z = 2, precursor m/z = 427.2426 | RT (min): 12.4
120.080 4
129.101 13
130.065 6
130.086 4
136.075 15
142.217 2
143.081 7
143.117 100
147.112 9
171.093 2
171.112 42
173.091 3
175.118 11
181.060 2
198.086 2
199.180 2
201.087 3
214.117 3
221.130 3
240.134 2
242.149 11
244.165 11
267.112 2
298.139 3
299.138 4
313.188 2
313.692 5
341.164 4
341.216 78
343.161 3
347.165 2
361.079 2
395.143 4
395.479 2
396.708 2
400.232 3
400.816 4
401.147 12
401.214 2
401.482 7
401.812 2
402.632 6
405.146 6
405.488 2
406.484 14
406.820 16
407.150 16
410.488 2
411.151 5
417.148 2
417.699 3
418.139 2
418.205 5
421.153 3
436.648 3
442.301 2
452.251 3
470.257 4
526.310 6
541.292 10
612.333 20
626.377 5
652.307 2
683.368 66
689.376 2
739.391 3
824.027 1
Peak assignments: 147.112 y1; 244.165 y2; 341.216 y3; 470.257 y4; 541.292 y5; 612.333 y6; 683.368 y7; 171.112 b2; 242.149 b3; 313.188 b4; 129.101 y1-H2O; 130.086 y1-NH3; 452.251 y4-H2O; 143.117 a2; 143.081 internal AA; 173.091 internal AE-CO; 201.087 internal AE; 214.117 internal AAA; 298.139 internal AEP; 343.161 internal AAAE
Call: AVAAAEPPK
Assignment confidence: 0.99
Chemical formula: C38H64N10O12 | Calculated mass: 852.4705 Da | Precursor mass error: +0.2 ppm | Intensity explained: 65% | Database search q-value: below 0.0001 | Source protein: ING family member lsy-13 (lsy-13, A3QMD7) | Taxon: Caenorhabditis elegans | Observed mass: 852.471 Da

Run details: Origin (species): Caenorhabditis elegans. The sample: material: embryos; treatment: heat stress (26 °C); extract: GFP-Trap immunoprecipitation. Digestion enzyme: trypsin. Recorded with HCD fragmentation (instrument: Orbitrap Exploris 480).